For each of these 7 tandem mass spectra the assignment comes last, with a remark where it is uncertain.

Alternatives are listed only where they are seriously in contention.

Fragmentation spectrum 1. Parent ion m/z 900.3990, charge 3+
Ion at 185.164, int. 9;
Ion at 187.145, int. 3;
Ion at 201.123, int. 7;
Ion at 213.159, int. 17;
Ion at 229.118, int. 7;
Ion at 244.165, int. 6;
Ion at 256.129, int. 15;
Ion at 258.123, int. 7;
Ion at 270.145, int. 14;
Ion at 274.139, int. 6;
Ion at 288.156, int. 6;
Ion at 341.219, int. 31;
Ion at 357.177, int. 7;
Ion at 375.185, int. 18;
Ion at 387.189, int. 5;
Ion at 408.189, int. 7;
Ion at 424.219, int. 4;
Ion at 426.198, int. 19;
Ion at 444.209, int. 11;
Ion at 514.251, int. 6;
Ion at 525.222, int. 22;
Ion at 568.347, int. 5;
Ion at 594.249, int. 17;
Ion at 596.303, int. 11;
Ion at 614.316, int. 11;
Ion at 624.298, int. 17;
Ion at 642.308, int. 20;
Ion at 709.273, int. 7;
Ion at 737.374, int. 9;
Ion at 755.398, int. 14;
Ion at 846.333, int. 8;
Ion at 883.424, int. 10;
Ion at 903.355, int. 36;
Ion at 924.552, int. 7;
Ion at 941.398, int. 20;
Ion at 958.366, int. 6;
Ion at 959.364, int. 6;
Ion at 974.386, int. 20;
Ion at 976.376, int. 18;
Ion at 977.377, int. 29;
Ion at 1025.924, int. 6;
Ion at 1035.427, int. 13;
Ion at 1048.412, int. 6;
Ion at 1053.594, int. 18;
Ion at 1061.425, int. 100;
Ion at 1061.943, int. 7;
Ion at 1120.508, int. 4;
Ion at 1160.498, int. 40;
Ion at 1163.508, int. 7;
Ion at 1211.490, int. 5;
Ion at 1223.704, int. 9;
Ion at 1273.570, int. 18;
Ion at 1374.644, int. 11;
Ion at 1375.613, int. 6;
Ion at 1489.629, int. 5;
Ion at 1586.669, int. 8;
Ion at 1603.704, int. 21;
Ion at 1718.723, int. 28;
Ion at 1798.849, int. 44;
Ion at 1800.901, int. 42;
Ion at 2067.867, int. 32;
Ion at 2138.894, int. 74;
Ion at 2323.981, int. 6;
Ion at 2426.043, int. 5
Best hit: SSVTSVAWYDNDTLVSAGHDC[Carbamidomethyl]C[Carbamidomethyl]VR, medium, 75%
Annotation:
Ion at 185.164, int. 9 <int(LV-28)>;
Ion at 187.145, int. 3 <n/a>;
Ion at 201.123, int. 7 <int(VT)>;
Ion at 213.159, int. 17 <int(LV)>;
Ion at 229.118, int. 7 <n/a>;
Ion at 244.165, int. 6 <n/a>;
Ion at 256.129, int. 15 <b3-18>;
Ion at 258.123, int. 7 <int(AW)>;
Ion at 270.145, int. 14 <int(SVT-18)>;
Ion at 274.139, int. 6 <b3>;
Ion at 288.156, int. 6 <int(SVT)>;
Ion at 341.219, int. 31 <n/a>;
Ion at 357.177, int. 7 <b4-18>;
Ion at 375.185, int. 18 <b4>;
Ion at 387.189, int. 5 <n/a>;
Ion at 408.189, int. 7 <n/a>;
Ion at 424.219, int. 4 <n/a>;
Ion at 426.198, int. 19 <n/a>;
Ion at 444.209, int. 11 <b5-18>;
Ion at 514.251, int. 6 <n/a>;
Ion at 525.222, int. 22 <n/a>;
Ion at 568.347, int. 5 <n/a>;
Ion at 594.249, int. 17 <y4>;
Ion at 596.303, int. 11 <n/a>;
Ion at 614.316, int. 11 <b7-18>;
Ion at 624.298, int. 17 <n/a>;
Ion at 642.308, int. 20 <n/a>;
Ion at 709.273, int. 7 <y5>;
Ion at 737.374, int. 9 <n/a>;
Ion at 755.398, int. 14 <n/a>;
Ion at 846.333, int. 8 <y6>;
Ion at 883.424, int. 10 <n/a>;
Ion at 903.355, int. 36 <y7>;
Ion at 924.552, int. 7 <n/a>;
Ion at 941.398, int. 20 <y16^2>;
Ion at 958.366, int. 6 <n/a>;
Ion at 959.364, int. 6 <n/a>;
Ion at 974.386, int. 20 <y8>;
Ion at 976.376, int. 18 <n/a>;
Ion at 977.377, int. 29 <n/a>;
Ion at 1025.924, int. 6 <y17-17^2>;
Ion at 1035.427, int. 13 <n/a>;
Ion at 1048.412, int. 6 <n/a>;
Ion at 1053.594, int. 18 <n/a>;
Ion at 1061.425, int. 100 <y9>;
Ion at 1061.943, int. 7 <n/a>;
Ion at 1120.508, int. 4 <n/a>;
Ion at 1160.498, int. 40 <y10>;
Ion at 1163.508, int. 7 <n/a>;
Ion at 1211.490, int. 5 <n/a>;
Ion at 1223.704, int. 9 <n/a>;
Ion at 1273.570, int. 18 <y11>;
Ion at 1374.644, int. 11 <y12>;
Ion at 1375.613, int. 6 <n/a>;
Ion at 1489.629, int. 5 <y13>;
Ion at 1586.669, int. 8 <y14-17>;
Ion at 1603.704, int. 21 <y14>;
Ion at 1718.723, int. 28 <y15>;
Ion at 1798.849, int. 44 <n/a>;
Ion at 1800.901, int. 42 <n/a>;
Ion at 2067.867, int. 32 <y17>;
Ion at 2138.894, int. 74 <y18>;
Ion at 2323.981, int. 6 <n/a>;
Ion at 2426.043, int. 5 <b22>

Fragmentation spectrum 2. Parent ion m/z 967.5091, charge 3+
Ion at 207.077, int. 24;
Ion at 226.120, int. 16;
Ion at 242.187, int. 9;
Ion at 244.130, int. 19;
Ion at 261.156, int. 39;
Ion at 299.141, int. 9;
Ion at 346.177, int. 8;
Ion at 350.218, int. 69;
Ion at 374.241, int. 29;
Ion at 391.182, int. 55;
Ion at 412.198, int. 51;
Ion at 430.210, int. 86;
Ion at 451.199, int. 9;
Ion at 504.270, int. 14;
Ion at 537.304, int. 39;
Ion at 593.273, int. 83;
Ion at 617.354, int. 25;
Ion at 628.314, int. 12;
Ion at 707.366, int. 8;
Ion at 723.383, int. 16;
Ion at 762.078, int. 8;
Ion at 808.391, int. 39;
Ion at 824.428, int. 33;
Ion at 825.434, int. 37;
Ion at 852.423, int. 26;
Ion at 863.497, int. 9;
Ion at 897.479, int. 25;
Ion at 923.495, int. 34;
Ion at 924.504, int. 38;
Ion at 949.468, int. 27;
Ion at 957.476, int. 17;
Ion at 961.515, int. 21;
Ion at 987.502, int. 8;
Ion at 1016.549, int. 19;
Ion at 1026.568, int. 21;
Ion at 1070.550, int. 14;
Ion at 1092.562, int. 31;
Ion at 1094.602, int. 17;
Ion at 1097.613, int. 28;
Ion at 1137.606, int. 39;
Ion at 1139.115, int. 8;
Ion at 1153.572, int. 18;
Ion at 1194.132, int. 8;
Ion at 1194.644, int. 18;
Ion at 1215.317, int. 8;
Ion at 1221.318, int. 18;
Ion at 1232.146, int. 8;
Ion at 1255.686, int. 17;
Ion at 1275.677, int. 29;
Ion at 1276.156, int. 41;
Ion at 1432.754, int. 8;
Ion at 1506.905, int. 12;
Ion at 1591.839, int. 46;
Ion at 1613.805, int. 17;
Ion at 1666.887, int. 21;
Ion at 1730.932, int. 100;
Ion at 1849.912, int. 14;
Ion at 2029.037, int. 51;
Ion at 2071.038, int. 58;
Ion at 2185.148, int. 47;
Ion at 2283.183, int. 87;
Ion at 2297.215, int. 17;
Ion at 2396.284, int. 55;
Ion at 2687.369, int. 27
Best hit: IVHYDSELLLQGVHDHVDIVLLKDE with an M+1 precursor, fairly high, 95%
Annotation:
Ion at 207.077, int. 24 <n/a>;
Ion at 226.120, int. 16 <n/a>;
Ion at 242.187, int. 9 <n/a>;
Ion at 244.130, int. 19 <n/a>;
Ion at 261.156, int. 39 <n/a>;
Ion at 299.141, int. 9 <n/a>;
Ion at 346.177, int. 8 <n/a>;
Ion at 350.218, int. 69 <b3>;
Ion at 374.241, int. 29 <n/a>;
Ion at 391.182, int. 55 <y3>;
Ion at 412.198, int. 51 <n/a>;
Ion at 430.210, int. 86 <n/a>;
Ion at 451.199, int. 9 <n/a>;
Ion at 504.270, int. 14 <y4>;
Ion at 537.304, int. 39 <n/a>;
Ion at 593.273, int. 83 <n/a>;
Ion at 617.354, int. 25 <y5>;
Ion at 628.314, int. 12 <b5>;
Ion at 707.366, int. 8 <n/a>;
Ion at 723.383, int. 16 <n/a>;
Ion at 762.078, int. 8 <n/a>;
Ion at 808.391, int. 39 <n/a>;
Ion at 824.428, int. 33 <n/a>;
Ion at 825.434, int. 37 <n/a>;
Ion at 852.423, int. 26 <n/a>;
Ion at 863.497, int. 9 <n/a>;
Ion at 897.479, int. 25 <n/a>;
Ion at 923.495, int. 34 <n/a>;
Ion at 924.504, int. 38 <n/a>;
Ion at 949.468, int. 27 <n/a>;
Ion at 957.476, int. 17 <b8>;
Ion at 961.515, int. 21 <precursor-17^3>;
Ion at 987.502, int. 8 <n/a>;
Ion at 1016.549, int. 19 <n/a>;
Ion at 1026.568, int. 21 <y9-17>;
Ion at 1070.550, int. 14 <b9>;
Ion at 1092.562, int. 31 <b19^2>;
Ion at 1094.602, int. 17 <n/a>;
Ion at 1097.613, int. 28 <n/a>;
Ion at 1137.606, int. 39 <n/a>;
Ion at 1139.115, int. 8 <n/a>;
Ion at 1153.572, int. 18 <n/a>;
Ion at 1194.132, int. 8 <y21^2>;
Ion at 1194.644, int. 18 <y21^2 iso1>;
Ion at 1215.317, int. 8 <n/a>;
Ion at 1221.318, int. 18 <n/a>;
Ion at 1232.146, int. 8 <n/a>;
Ion at 1255.686, int. 17 <n/a>;
Ion at 1275.677, int. 29 <y22^2>;
Ion at 1276.156, int. 41 <n/a>;
Ion at 1432.754, int. 8 <y12>;
Ion at 1506.905, int. 12 <n/a>;
Ion at 1591.839, int. 46 <n/a>;
Ion at 1613.805, int. 17 <n/a>;
Ion at 1666.887, int. 21 <n/a>;
Ion at 1730.932, int. 100 <n/a>;
Ion at 1849.912, int. 14 <n/a>;
Ion at 2029.037, int. 51 <n/a>;
Ion at 2071.038, int. 58 <b18>;
Ion at 2185.148, int. 47 <n/a>;
Ion at 2283.183, int. 87 <b20>;
Ion at 2297.215, int. 17 <n/a>;
Ion at 2396.284, int. 55 <b21>;
Ion at 2687.369, int. 27 <y23>

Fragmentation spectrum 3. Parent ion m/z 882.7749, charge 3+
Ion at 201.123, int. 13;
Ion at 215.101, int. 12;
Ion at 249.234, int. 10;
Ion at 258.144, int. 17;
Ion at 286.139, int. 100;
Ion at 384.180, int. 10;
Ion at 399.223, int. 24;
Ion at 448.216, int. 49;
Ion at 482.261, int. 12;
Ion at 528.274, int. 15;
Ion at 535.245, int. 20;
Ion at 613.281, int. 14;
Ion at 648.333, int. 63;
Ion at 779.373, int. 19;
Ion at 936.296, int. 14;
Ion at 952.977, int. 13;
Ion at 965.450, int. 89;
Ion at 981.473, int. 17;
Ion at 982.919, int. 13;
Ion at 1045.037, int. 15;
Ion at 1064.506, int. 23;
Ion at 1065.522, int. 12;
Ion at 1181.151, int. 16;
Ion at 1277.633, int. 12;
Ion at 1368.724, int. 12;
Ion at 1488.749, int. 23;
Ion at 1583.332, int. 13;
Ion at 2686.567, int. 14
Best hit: DVAIEP[Oxidation]QNC[Carbamidomethyl]IPDVIVWMISGSER with an M+2 precursor, fairly high, 85%
Annotation:
Ion at 201.123, int. 13 <int(IS)>;
Ion at 215.101, int. 12 <b2>;
Ion at 249.234, int. 10 <n/a>;
Ion at 258.144, int. 17 <a3>;
Ion at 286.139, int. 100 <b3>;
Ion at 384.180, int. 10 <n/a>;
Ion at 399.223, int. 24 <b4>;
Ion at 448.216, int. 49 <y4>;
Ion at 482.261, int. 12 <n/a>;
Ion at 528.274, int. 15 <b5>;
Ion at 535.245, int. 20 <y5>;
Ion at 613.281, int. 14 <n/a>;
Ion at 648.333, int. 63 <y6>;
Ion at 779.373, int. 19 <y7>;
Ion at 936.296, int. 14 <n/a>;
Ion at 952.977, int. 13 <n/a>;
Ion at 965.450, int. 89 <y8>;
Ion at 981.473, int. 17 <n/a>;
Ion at 982.919, int. 13 <n/a>;
Ion at 1045.037, int. 15 <n/a>;
Ion at 1064.506, int. 23 <y9>;
Ion at 1065.522, int. 12 <n/a>;
Ion at 1181.151, int. 16 <n/a>;
Ion at 1277.633, int. 12 <n/a>;
Ion at 1368.724, int. 12 <n/a>;
Ion at 1488.749, int. 23 <y13>;
Ion at 1583.332, int. 13 <n/a>;
Ion at 2686.567, int. 14 <n/a>

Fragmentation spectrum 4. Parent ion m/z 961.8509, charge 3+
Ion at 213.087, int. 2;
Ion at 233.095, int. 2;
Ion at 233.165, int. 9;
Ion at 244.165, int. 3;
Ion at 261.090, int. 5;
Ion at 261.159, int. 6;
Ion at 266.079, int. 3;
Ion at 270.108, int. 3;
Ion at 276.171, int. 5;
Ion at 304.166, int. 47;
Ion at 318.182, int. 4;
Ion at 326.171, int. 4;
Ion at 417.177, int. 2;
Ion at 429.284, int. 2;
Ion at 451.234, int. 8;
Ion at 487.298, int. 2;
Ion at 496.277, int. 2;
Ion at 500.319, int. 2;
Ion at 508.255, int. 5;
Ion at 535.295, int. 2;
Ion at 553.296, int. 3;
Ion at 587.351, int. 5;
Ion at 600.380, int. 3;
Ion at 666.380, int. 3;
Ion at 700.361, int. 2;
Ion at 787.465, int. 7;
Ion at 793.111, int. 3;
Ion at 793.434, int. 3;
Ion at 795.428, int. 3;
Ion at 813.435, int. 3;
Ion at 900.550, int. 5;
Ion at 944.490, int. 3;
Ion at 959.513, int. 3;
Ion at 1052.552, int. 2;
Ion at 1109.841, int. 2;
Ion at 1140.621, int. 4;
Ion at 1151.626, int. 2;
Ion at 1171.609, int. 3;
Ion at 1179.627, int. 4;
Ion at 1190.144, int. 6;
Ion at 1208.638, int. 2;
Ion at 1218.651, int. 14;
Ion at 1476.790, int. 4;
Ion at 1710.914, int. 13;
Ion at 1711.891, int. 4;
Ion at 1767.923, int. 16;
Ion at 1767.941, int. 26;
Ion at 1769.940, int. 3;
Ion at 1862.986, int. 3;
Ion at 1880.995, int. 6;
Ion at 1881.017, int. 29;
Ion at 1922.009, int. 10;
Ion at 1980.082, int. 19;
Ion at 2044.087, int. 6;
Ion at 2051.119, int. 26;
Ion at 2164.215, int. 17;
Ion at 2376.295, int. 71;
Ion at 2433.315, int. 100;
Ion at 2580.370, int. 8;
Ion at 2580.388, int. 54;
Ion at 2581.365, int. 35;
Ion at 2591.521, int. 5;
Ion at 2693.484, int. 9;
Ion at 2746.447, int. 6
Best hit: [Carbamyl]-FIFGPDLAVLGPHESFNVLSLSAGKPK, medium, 65%
Annotation:
Ion at 213.087, int. 2 <int(PD)>;
Ion at 233.095, int. 2 <n/a>;
Ion at 233.165, int. 9 <int(IF-28)>;
Ion at 244.165, int. 3 <y2>;
Ion at 261.090, int. 5 <n/a>;
Ion at 261.159, int. 6 <int(IF)>;
Ion at 266.079, int. 3 <n/a>;
Ion at 270.108, int. 3 <int(GPD)>;
Ion at 276.171, int. 5 <a2>;
Ion at 304.166, int. 47 <b2>;
Ion at 318.182, int. 4 <int(IFG)>;
Ion at 326.171, int. 4 <int(PDL)>;
Ion at 417.177, int. 2 <int(FGPD)>;
Ion at 429.284, int. 2 <y4>;
Ion at 451.234, int. 8 <b3>;
Ion at 487.298, int. 2 <n/a>;
Ion at 496.277, int. 2 <int(PDLAV)>;
Ion at 500.319, int. 2 <y5>;
Ion at 508.255, int. 5 <b4>;
Ion at 535.295, int. 2 <n/a>;
Ion at 553.296, int. 3 <n/a>;
Ion at 587.351, int. 5 <y6>;
Ion at 600.380, int. 3 <n/a>;
Ion at 666.380, int. 3 <n/a>;
Ion at 700.361, int. 2 <n/a>;
Ion at 787.465, int. 7 <y8>;
Ion at 793.111, int. 3 <n/a>;
Ion at 793.434, int. 3 <n/a>;
Ion at 795.428, int. 3 <n/a>;
Ion at 813.435, int. 3 <n/a>;
Ion at 900.550, int. 5 <y9>;
Ion at 944.490, int. 3 <n/a>;
Ion at 959.513, int. 3 <n/a>;
Ion at 1052.552, int. 2 <n/a>;
Ion at 1109.841, int. 2 <n/a>;
Ion at 1140.621, int. 4 <n/a>;
Ion at 1151.626, int. 2 <n/a>;
Ion at 1171.609, int. 3 <n/a>;
Ion at 1179.627, int. 4 <n/a>;
Ion at 1190.144, int. 6 <n/a>;
Ion at 1208.638, int. 2 <y24-17^2>;
Ion at 1218.651, int. 14 <n/a>;
Ion at 1476.790, int. 4 <y14>;
Ion at 1710.914, int. 13 <y16>;
Ion at 1711.891, int. 4 <n/a>;
Ion at 1767.923, int. 16 <n/a>;
Ion at 1767.941, int. 26 <y17>;
Ion at 1769.940, int. 3 <n/a>;
Ion at 1862.986, int. 3 <n/a>;
Ion at 1880.995, int. 6 <n/a>;
Ion at 1881.017, int. 29 <y18>;
Ion at 1922.009, int. 10 <n/a>;
Ion at 1980.082, int. 19 <y19>;
Ion at 2044.087, int. 6 <n/a>;
Ion at 2051.119, int. 26 <y20>;
Ion at 2164.215, int. 17 <y21>;
Ion at 2376.295, int. 71 <y23>;
Ion at 2433.315, int. 100 <y24>;
Ion at 2580.370, int. 8 <n/a>;
Ion at 2580.388, int. 54 <y25>;
Ion at 2581.365, int. 35 <n/a>;
Ion at 2591.521, int. 5 <n/a>;
Ion at 2693.484, int. 9 <y26>;
Ion at 2746.447, int. 6 <n/a>

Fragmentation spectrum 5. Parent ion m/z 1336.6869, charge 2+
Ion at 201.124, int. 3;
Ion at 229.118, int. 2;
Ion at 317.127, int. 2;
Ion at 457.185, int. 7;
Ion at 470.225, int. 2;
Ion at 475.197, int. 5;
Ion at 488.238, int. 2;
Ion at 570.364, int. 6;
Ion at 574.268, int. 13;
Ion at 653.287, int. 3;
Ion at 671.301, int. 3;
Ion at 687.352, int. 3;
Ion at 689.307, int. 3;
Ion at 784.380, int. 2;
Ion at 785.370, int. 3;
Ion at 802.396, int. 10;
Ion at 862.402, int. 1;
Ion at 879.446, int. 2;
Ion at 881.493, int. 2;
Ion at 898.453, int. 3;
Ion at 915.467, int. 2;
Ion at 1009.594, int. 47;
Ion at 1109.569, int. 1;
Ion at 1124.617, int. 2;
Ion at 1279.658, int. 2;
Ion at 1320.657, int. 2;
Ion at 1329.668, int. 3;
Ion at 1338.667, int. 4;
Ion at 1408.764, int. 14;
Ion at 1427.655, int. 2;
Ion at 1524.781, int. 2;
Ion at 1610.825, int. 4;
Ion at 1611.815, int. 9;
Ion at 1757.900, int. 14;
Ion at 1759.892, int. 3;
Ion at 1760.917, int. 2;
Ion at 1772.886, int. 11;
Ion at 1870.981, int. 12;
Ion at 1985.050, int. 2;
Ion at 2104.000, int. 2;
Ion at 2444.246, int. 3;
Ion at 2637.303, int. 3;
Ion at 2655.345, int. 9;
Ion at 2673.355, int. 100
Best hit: DISTASNIIFSN[Deamidated]GNLDPWRPGGVLK, fairly high, 90%
Annotation:
Ion at 201.124, int. 3 <a2>;
Ion at 229.118, int. 2 <b2>;
Ion at 317.127, int. 2 <n/a>;
Ion at 457.185, int. 7 <n/a>;
Ion at 470.225, int. 2 <b5-18>;
Ion at 475.197, int. 5 <n/a>;
Ion at 488.238, int. 2 <b5>;
Ion at 570.364, int. 6 <y6>;
Ion at 574.268, int. 13 <n/a>;
Ion at 653.287, int. 3 <n/a>;
Ion at 671.301, int. 3 <b7-18>;
Ion at 687.352, int. 3 <n/a>;
Ion at 689.307, int. 3 <b7>;
Ion at 784.380, int. 2 <b8-18>;
Ion at 785.370, int. 3 <b8-17>;
Ion at 802.396, int. 10 <b8>;
Ion at 862.402, int. 1 <n/a>;
Ion at 879.446, int. 2 <y16^2>;
Ion at 881.493, int. 2 <n/a>;
Ion at 898.453, int. 3 <b9-17>;
Ion at 915.467, int. 2 <b9>;
Ion at 1009.594, int. 47 <y9>;
Ion at 1109.569, int. 1 <n/a>;
Ion at 1124.617, int. 2 <y10>;
Ion at 1279.658, int. 2 <n/a>;
Ion at 1320.657, int. 2 <n/a>;
Ion at 1329.668, int. 3 <n/a>;
Ion at 1338.667, int. 4 <n/a>;
Ion at 1408.764, int. 14 <y13>;
Ion at 1427.655, int. 2 <n/a>;
Ion at 1524.781, int. 2 <n/a>;
Ion at 1610.825, int. 4 <y15>;
Ion at 1611.815, int. 9 <n/a>;
Ion at 1757.900, int. 14 <y16>;
Ion at 1759.892, int. 3 <n/a>;
Ion at 1760.917, int. 2 <n/a>;
Ion at 1772.886, int. 11 <n/a>;
Ion at 1870.981, int. 12 <y17>;
Ion at 1985.050, int. 2 <n/a>;
Ion at 2104.000, int. 2 <n/a>;
Ion at 2444.246, int. 3 <y23>;
Ion at 2637.303, int. 3 <n/a>;
Ion at 2655.345, int. 9 <n/a>;
Ion at 2673.355, int. 100 <n/a>

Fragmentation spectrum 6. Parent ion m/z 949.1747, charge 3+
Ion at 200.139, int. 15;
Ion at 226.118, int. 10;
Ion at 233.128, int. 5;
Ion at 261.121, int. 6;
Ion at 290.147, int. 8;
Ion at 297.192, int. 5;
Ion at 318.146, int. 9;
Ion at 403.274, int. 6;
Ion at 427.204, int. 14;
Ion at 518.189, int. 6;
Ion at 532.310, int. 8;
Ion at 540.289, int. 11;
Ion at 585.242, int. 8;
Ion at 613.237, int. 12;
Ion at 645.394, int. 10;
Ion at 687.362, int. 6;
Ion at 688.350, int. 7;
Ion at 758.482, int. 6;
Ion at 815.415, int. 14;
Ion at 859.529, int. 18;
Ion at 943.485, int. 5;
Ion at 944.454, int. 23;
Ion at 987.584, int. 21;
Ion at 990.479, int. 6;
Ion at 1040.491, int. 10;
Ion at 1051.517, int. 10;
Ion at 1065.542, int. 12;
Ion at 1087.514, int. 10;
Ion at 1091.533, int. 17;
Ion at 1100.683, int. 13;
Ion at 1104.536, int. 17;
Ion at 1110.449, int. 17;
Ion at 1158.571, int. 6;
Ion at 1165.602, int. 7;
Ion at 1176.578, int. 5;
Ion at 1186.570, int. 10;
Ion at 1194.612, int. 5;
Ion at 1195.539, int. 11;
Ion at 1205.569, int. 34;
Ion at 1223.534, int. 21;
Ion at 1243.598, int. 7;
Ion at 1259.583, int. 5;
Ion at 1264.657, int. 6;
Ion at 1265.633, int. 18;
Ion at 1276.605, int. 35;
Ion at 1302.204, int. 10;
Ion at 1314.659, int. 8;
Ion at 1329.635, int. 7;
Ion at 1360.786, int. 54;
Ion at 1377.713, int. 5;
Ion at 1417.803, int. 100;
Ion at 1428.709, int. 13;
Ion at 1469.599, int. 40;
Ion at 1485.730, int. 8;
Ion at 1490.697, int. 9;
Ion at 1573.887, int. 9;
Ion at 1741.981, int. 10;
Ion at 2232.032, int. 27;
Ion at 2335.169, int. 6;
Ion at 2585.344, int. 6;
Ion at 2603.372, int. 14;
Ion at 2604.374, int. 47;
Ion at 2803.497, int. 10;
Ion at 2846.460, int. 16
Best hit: unidentified

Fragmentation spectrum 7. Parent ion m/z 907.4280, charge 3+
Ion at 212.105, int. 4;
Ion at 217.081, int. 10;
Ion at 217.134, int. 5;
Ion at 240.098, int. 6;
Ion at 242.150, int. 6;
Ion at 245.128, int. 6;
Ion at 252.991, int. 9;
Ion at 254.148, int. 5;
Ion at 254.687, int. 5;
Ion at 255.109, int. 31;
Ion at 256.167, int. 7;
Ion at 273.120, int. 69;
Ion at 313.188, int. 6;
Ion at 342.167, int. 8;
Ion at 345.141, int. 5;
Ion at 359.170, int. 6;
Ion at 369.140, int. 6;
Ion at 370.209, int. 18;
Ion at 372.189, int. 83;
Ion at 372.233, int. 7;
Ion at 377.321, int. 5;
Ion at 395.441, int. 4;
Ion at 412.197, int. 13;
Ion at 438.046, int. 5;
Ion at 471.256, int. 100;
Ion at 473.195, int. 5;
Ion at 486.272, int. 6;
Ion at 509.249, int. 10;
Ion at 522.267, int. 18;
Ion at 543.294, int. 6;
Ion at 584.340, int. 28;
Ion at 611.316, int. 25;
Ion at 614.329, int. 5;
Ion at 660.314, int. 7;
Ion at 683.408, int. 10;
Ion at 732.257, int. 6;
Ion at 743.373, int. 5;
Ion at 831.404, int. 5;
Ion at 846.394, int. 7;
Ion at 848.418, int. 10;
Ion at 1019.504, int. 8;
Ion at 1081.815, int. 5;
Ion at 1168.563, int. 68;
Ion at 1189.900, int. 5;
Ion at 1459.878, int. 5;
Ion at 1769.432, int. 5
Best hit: [Carbamyl]-GTAVVLVC[Carbamidomethyl]PMDGMEAIANPFIQQES, low, 40%
Annotation:
Ion at 212.105, int. 4 <int(NP)>;
Ion at 217.081, int. 10 <y2-18>;
Ion at 217.134, int. 5 <n/a>;
Ion at 240.098, int. 6 <n/a>;
Ion at 242.150, int. 6 <int(IQ)>;
Ion at 245.128, int. 6 <a3>;
Ion at 252.991, int. 9 <n/a>;
Ion at 254.148, int. 5 <n/a>;
Ion at 254.687, int. 5 <n/a>;
Ion at 255.109, int. 31 <b3-18>;
Ion at 256.167, int. 7 <int(AIA)>;
Ion at 273.120, int. 69 <b3>;
Ion at 313.188, int. 6 <n/a>;
Ion at 342.167, int. 8 <n/a>;
Ion at 345.141, int. 5 <y3-18>;
Ion at 359.170, int. 6 <int(NPF)>;
Ion at 369.140, int. 6 <n/a>;
Ion at 370.209, int. 18 <int(IQQ)>;
Ion at 372.189, int. 83 <b4>;
Ion at 372.233, int. 7 <n/a>;
Ion at 377.321, int. 5 <n/a>;
Ion at 395.441, int. 4 <n/a>;
Ion at 412.197, int. 13 <n/a>;
Ion at 438.046, int. 5 <n/a>;
Ion at 471.256, int. 100 <b5>;
Ion at 473.195, int. 5 <y4-18>;
Ion at 486.272, int. 6 <int(PFIQ)>;
Ion at 509.249, int. 10 <n/a>;
Ion at 522.267, int. 18 <n/a>;
Ion at 543.294, int. 6 <n/a>;
Ion at 584.340, int. 28 <b6>;
Ion at 611.316, int. 25 <n/a>;
Ion at 614.329, int. 5 <int(PFIQQ)>;
Ion at 660.314, int. 7 <n/a>;
Ion at 683.408, int. 10 <b7>;
Ion at 732.257, int. 6 <n/a>;
Ion at 743.373, int. 5 <int(PFIQQE)>;
Ion at 831.404, int. 5 <n/a>;
Ion at 846.394, int. 7 <n/a>;
Ion at 848.418, int. 10 <y7>;
Ion at 1019.504, int. 8 <n/a>;
Ion at 1081.815, int. 5 <n/a>;
Ion at 1168.563, int. 68 <n/a>;
Ion at 1189.900, int. 5 <n/a>;
Ion at 1459.878, int. 5 <n/a>;
Ion at 1769.432, int. 5 <n/a>

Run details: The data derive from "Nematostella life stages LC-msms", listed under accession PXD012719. Sample origin: Nematostella vectensis. Peptides were generated by digestion with trypsin. The mass spectrometer was Q Exactive. The peak lists were processed by MaxQuant, which moves fragments of known charge to their 1+ m/z.